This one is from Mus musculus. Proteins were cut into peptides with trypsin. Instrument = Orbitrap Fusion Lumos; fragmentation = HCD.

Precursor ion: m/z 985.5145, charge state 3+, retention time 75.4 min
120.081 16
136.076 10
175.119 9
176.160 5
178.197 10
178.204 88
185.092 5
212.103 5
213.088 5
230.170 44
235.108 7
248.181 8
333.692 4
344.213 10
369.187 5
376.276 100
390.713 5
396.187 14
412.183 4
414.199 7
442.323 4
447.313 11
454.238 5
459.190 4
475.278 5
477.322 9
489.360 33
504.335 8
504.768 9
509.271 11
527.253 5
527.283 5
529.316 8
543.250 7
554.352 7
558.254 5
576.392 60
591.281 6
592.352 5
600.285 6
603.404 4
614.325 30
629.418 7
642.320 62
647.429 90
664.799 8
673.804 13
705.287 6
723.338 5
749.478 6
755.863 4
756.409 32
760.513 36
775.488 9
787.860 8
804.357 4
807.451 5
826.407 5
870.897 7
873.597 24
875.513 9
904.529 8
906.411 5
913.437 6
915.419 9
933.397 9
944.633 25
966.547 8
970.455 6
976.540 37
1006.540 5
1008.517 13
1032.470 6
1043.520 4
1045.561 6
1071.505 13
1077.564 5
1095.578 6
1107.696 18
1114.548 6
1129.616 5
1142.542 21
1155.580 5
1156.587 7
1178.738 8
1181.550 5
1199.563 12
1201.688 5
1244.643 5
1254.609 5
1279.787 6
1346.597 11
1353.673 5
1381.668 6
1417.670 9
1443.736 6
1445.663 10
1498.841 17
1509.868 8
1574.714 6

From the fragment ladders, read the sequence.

Given a precursor m/z of 985.5145 and a charge of 3+, the neutral mass equals 2953.522 Da.

Beginning at water plus a proton (19.018), read the y ions from the C-terminus:
y1 376.276: +357.258 = K(+229.16)
y2 489.360: +113.084 = L/I
y3 576.392: +87.032 = S
y4 647.429: +71.037 = A
y5 760.513: +113.084 = L/I
y6 873.597: +113.084 = L/I
y7 944.633: +71.036 = A
y8 1107.696: +163.063 = Y
y9 1178.738: +71.042 = A
y10 1279.787: +101.049 = T
y12 1509.868: +230.081 = tentatively E + T, order unknown
Spacing between the final y ion and MH+: 1444.66 = a gap (residues unknown)

b series, read from the N-terminus, beginning at a proton (1.007):
b? 369.187: +368.180 = a gap (residues unknown)
b? 543.250: +174.063 = a gap consistent with S + S
b? 642.320: +99.070 = V
b? 826.407: +184.087 = tentatively P + S, order unknown
b? 913.437: +87.030 = S
b? 970.455: +57.018 = G
b? 1071.505: +101.050 = T
b? 1142.542: +71.037 = A
b? 1199.563: +57.021 = G
b? 1346.597: +147.034 = M(+15.99)
b? 1445.663: +99.066 = V
b? 1574.714: +129.051 = E

The complement of y 1279.787 lies 101.04 from b 1574.714: T

That gives [368.180][174.063]V[184.087]SGTAGM[+15.9949]VETTAYALLASLK[+229.1629]; these steps do not settle the rest. L is written for L/I.

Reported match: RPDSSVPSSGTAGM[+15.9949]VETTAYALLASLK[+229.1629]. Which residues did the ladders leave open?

- RPD: calculated 368.181, observed 368.180
- SS: calculated 174.064, observed 174.063
- PS: calculated 184.085, observed 184.087
The peptide's calculated mass is 2953.527 Da.

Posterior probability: 99%
Marked peaks:
136.076  imm Y
185.092  int(PS)
213.088  int(PD)
230.170  tag ion
235.108  int(AY)
369.187  b3
376.276  y1
489.360  y2
527.253  b11-H2O++
543.250  b5
554.352  y8++
576.392  y3
591.281  b13-H2O++
600.285  b13++
614.325  a6
629.418  y4-H2O
642.320  b6
647.429  y4
664.799  b14-H2O++
673.804  b14++
723.338  b15++
760.513  y5
787.860  b16++
826.407  b8
873.597  y6
913.437  b9
915.419  b19-H2O++
944.633  y7
970.455  b10
1032.470  b21-H2O++
1071.505  b11
1107.696  y8
1114.548  a12
1142.542  b12
1178.738  y9
1181.550  b13-H2O
1199.563  b13
1279.787  y10
1346.597  b14
1381.668  b15-CH4SO
1417.670  a15
1445.663  b15
1509.868  y12
1574.714  b16